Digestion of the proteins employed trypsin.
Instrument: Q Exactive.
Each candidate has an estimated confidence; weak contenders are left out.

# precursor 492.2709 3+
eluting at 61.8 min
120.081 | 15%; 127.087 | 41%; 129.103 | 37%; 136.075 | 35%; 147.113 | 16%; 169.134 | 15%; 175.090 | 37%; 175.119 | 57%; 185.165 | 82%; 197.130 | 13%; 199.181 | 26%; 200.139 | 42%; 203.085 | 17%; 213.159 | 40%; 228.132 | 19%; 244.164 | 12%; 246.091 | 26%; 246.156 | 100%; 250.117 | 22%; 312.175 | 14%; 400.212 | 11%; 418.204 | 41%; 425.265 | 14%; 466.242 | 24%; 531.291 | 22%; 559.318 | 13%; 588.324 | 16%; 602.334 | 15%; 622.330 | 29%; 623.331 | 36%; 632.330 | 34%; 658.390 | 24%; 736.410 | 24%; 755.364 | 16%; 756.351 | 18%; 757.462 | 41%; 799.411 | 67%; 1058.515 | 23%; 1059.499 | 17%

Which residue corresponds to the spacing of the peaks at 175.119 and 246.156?
Observed difference: 71.037. Matching residue: alanine (A). Residue mass: 71.037.

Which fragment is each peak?
136.08 → immonium Y
175.12 → y1
246.16 → y2
250.12 → a2
418.20 → y4
531.29 → y5
602.33 → b5
632.33 → y6

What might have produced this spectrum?
NYKPVLQTIGDAR
Posterior probability: 0.99

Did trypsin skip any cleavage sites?
No.

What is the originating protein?
Neutral cholesterol ester hydrolase 1 (Nceh1, B2GV54), residues 299 to 311; it is shared, with other genes numbering 1.

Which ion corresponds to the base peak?
m/z 246.156 is identified as y2, representing the last 2 residues (AR), charge 1+.

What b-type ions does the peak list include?
b5.